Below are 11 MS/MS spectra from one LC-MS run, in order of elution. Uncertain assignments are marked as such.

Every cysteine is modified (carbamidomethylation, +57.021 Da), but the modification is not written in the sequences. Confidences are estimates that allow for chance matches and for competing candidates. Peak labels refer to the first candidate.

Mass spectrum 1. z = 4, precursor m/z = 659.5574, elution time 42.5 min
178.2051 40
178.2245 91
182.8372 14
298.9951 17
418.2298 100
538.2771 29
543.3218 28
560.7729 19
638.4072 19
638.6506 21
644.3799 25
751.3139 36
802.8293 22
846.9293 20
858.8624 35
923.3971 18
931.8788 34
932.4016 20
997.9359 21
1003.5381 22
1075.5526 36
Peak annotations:
y4 418.2298
y8 1003.5381
b14++ 751.3139
b17++ 931.8788
b16-NH3++ 858.8624
Leading candidate: LSSEHYSSQSHGNSMTELK[+114.0429]PSSK
Confidence: 0.60
Alternative assignments: none of these (confidence 0.40)

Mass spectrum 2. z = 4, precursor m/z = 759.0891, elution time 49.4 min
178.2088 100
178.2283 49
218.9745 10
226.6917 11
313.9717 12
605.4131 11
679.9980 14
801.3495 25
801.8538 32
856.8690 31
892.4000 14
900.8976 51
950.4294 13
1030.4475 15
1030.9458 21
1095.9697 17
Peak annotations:
y15++ 801.3495
y17++ 900.8976
y18++ 950.4294
y19++ 1030.4475
y20++ 1095.9697
y16-NH3++ 856.8690
y15++ isotope 801.8538
y19++ isotope 1030.9458
Leading candidate: MNK[+114.0429]AGQVMCVAQGSGHTHSVGTVCCSR
Confidence: 0.60
Alternative assignments: none of these (confidence 0.40)

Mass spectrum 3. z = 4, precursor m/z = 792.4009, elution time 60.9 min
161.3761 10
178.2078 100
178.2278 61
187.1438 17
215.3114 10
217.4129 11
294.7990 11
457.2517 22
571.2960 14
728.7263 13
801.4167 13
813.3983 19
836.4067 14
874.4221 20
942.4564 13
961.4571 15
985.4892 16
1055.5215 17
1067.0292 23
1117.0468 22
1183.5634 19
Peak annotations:
y4 457.2517
y5 571.2960
y7 813.3983
y9 1055.5215
y10 1183.5634
y23+++ 874.4221
a2 187.1438
Leading candidate: ITAFLSSSKPYTEAASSK[+114.0429]QLENQNPQGR
Confidence: 0.60
Alternative assignments: ITAFLSSSK[+114.0429]PYTEAASSKQLENQNPQGR (confidence 0.25)

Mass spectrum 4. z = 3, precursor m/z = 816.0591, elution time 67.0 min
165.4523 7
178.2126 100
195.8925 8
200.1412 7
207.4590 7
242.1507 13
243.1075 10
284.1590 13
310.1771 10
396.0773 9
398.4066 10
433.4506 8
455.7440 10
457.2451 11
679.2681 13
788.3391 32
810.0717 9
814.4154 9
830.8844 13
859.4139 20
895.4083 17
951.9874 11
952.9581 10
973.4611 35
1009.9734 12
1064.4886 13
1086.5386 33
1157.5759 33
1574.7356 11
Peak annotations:
y2 310.1771
y3 457.2451
y5 859.4139
y6 973.4611
y7 1086.5386
y8 1157.5759
y13++ 830.8844
y14++ 895.4083
y17-NH3++ 1064.4886
b3-H2O 284.1590
int IQ 242.1507
int QN 243.1075
Leading candidate: STIQNLESSSNQALNCK[+114.0429]FYK
Confidence: 0.90
Alternative assignments: -
Intensity explained: 45%

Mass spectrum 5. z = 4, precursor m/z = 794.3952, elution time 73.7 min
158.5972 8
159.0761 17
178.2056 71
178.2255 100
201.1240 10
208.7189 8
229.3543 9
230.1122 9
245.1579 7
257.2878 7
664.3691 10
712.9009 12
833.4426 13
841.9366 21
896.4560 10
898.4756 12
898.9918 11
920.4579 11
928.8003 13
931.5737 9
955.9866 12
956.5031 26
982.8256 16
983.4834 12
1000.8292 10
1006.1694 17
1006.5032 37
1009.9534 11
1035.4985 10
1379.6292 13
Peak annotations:
y7 931.5737
y11++ 712.9009
y13++ 841.9366
y14++ 898.4756
y15++ 955.9866
y24+++ 1006.1694
b2 159.0761
b3 230.1122
b8 920.4579
b12 1379.6292
y24+++ isotope 1006.5032
Leading candidate: SAAYERLENTEDIEEVEQHIQTIK[+114.0429]SK
Confidence: 0.80
Alternative assignments: SAAYERLENTEDIEEVEQHIQTIKSK[+114.0429] (confidence 0.05)

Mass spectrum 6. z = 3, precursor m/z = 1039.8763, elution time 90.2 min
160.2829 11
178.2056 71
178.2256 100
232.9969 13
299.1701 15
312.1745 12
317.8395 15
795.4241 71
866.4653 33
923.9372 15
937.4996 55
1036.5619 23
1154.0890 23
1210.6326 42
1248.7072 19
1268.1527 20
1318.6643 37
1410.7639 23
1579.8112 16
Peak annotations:
y2 312.1745
y6 795.4241
y7 866.4653
y8 937.4996
y9 1036.5619
y11 1210.6326
y13 1410.7639
b3 299.1701
Leading candidate: LGQALTEVYAK[+114.0429]ANSFTVSSVAAPSWLHR
Confidence: 0.90
Alternative assignments: -
Intensity explained: 45%

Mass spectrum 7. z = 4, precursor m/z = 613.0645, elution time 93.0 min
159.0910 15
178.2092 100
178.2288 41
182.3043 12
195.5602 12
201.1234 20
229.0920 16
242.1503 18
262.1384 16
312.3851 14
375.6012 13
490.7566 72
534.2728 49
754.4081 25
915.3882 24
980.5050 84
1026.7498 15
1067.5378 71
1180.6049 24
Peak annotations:
y2 262.1384
y6 754.4081
y8 980.5050
y8++ 490.7566
y9 1067.5378
y9++ 534.2728
y10 1180.6049
b2 229.0920
b6 915.3882
int IS 201.1234
int AAV 242.1503
Imm-W 159.0910
Leading candidate: NNWEK[+114.0429]EIAAVISPELEHLDK
Confidence: 0.90
Alternative assignments: -
Intensity explained: 68%

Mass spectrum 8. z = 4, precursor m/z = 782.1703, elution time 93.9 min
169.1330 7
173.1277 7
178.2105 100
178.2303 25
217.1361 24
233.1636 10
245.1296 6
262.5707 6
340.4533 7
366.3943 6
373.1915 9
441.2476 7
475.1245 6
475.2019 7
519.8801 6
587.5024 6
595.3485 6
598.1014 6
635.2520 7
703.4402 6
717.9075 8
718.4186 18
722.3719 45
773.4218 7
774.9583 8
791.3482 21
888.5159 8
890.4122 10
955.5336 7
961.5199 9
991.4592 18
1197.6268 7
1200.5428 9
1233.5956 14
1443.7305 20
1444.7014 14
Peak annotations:
y5 635.2520
y7 791.3482
y8 890.4122
y9 991.4592
y10 1233.5956
y12 1443.7305
y12++ 722.3719
b2 245.1296
b3 373.1915
a2 217.1361
Leading candidate: LMQITSLHSLNAFLLPIK[+114.0429]TVGVQGDCR
Confidence: 0.90
Alternative assignments: -
Intensity explained: 36%

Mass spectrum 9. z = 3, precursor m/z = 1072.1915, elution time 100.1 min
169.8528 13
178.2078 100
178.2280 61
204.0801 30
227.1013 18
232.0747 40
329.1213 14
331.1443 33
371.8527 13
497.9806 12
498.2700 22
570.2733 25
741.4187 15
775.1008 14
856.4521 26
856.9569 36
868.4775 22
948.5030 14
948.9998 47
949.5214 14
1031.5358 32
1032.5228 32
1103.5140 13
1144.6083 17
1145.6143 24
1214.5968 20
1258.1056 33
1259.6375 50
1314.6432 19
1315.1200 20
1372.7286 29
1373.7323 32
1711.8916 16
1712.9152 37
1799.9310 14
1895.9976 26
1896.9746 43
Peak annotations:
y4 498.2700
y6 868.4775
y7 1031.5358
y8 1144.6083
y9 1259.6375
y10 1372.7286
y13 1711.8916
y13++ 856.4521
y15 1895.9976
y15++ 948.5030
b2 232.0747
b3 331.1443
b11 1103.5140
b6-H2O 570.2733
a2 204.0801
y13++ isotope 856.9569
y10 isotope 1373.7323
Leading candidate: CAVGSILSEGEESPSPELIDLYQK[+114.0429]FGFK
Confidence: 0.90
Alternative assignments: -
Intensity explained: 45%

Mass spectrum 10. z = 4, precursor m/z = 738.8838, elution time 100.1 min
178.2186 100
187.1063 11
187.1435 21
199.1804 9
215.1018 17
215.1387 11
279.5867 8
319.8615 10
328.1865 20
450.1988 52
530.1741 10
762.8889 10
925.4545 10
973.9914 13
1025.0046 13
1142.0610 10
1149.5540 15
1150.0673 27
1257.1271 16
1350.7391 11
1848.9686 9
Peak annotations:
y4 450.1988
y16++ 973.9914
y19++ 1149.5540
b2 215.1018
b3 328.1865
b17-NH3++ 1025.0046
a2 187.1063
Leading candidate: VDLITLSYTFFEAK[+114.0429]EGHKLPVPGYN
Confidence: 0.30
Alternative assignments: VDLITLSYTFFEAKEGHK[+114.0429]LPVPGYN (confidence 0.30); none of these (confidence 0.40)

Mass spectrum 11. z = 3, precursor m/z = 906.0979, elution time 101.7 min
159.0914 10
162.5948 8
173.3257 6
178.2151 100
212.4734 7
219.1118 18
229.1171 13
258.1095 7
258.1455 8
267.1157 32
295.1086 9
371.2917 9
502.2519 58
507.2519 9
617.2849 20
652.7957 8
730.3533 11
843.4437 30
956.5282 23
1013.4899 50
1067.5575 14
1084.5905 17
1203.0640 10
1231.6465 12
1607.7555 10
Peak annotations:
y4 502.2519
y5 617.2849
y6 730.3533
y7 843.4437
y8 956.5282
y9 1084.5905
y10 1231.6465
b2 295.1086
y2-H2O 258.1455
y9-NH3 1067.5575
y20-NH3++ 1203.0640
a2 267.1157
int VE 229.1171
int EQ 258.1095
Leading candidate: YMSSTDAK[+114.0429]VEQMFQILLDPEEK
Confidence: 0.90
Alternative assignments: -
Intensity explained: 53%

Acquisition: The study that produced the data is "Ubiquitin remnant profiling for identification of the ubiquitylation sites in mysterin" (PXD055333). The sample originates from Homo sapiens. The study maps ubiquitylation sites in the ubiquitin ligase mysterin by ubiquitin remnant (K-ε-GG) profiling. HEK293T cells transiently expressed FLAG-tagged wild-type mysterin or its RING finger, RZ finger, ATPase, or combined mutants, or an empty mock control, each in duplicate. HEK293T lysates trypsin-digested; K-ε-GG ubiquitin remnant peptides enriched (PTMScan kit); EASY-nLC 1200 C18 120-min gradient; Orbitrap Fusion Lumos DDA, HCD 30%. The sample: strain: HEK293T; material: cells; genotype: mysterin RING finger mutant (H4014N) overexpression; extract: K-ε-GG ubiquitin remnant peptide enrichment. Digestion: trypsin. Instrument used: Orbitrap Fusion Lumos. Fragmentation used: HCD.